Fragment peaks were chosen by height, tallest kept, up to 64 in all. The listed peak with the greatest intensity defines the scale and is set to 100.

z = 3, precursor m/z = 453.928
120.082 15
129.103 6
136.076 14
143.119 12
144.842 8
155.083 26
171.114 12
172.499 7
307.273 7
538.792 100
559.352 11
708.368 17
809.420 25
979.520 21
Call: LGLPGLTFEREK (prob. 90%)
Mods: none
Molecular formula: C62H102N16O18
Calculated monoisotopic mass: 1358.7558 Da
Share of listed intensity explained: 83%
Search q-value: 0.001
Stretches of unproven order: L1-G2, G5-L6, F8-K12
Annotation: 708.37 -> y5; 809.42 -> y6; 979.52 -> y8; 538.79 -> y9^2; 171.11 -> b2; 129.10 -> y1-H2O; 143.12 -> a2; 155.08 -> internal-PG; 120.08 -> immonium F

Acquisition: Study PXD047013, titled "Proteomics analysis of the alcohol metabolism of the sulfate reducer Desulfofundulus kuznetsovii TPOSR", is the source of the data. Organism: Desulfofundulus sp. TPOSR. The sample: strain: TPOSR (DSM 110707); genome: GCF_011393055.1; material: cells; treatment: lactate (20 mM) as electron donor; time: mid-exponential phase. Digestion was done with trypsin. The instrument in this experiment was Orbitrap Exploris 480; ions were fragmented by HCD.